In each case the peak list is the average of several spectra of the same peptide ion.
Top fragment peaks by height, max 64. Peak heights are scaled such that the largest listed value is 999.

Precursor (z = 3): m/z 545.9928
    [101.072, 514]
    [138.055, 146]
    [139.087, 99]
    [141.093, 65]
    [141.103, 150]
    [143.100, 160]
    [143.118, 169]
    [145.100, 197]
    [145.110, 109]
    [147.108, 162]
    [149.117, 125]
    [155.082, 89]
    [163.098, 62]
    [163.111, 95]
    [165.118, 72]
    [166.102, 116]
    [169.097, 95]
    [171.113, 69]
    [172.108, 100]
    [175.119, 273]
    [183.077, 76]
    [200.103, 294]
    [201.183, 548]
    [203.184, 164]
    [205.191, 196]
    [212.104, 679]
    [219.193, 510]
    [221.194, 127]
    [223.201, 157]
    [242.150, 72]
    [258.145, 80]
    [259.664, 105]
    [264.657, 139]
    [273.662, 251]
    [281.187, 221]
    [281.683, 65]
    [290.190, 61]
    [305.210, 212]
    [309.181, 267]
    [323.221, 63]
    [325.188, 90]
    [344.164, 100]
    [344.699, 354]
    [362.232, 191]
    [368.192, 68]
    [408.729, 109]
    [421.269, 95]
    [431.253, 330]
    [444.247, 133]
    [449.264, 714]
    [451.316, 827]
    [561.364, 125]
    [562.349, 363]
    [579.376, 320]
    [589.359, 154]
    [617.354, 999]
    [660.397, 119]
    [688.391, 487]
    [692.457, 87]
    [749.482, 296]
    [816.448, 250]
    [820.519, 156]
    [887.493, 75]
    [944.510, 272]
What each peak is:
imm. Q: 101.072
internal-PA-CO: 141.103
internal-GL-CO: 143.118
internal-PA: 169.097
internal-GL: 171.113
internal-AQ-CO: 172.108
internal-AQ: 200.103
internal-LQ: 242.150
y2-NH3^2+: 281.683
y2^2+: 290.190
whole tag: 305.210
b1: 362.232
internal-PAAQ: 368.192
a2: 421.269
b2-H2O: 431.253
b2: 449.264
y1: 451.316
y2-H2O: 561.364
y2-NH3: 562.349
y2: 579.376
a4: 589.359
b4: 617.354
a5: 660.397
b5: 688.391
y3: 692.457
y4: 749.482
b6: 816.448
y5: 820.519
b7: 887.493
b8: 944.510
Best match: (itraq8)-GSPAAQAGLQK(itraq8) [very strong]
Modifications: an iTRAQ 8-plex tag on the N-terminus and an iTRAQ 8-plex tag on K11 | Calculated monoisotopic mass: 1634.9565 Da | Matched intensity: 56% | Backbone bonds with an ion: 9 of 10 | Protein: Periplasmic pH-dependent serine endoprotease DegQ (degQ, P39099) | Location: 400-410 | Order not fixed by the main ion series: P3-A4

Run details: The sample comes from Escherichia coli. How were the ions fragmented? By HCD.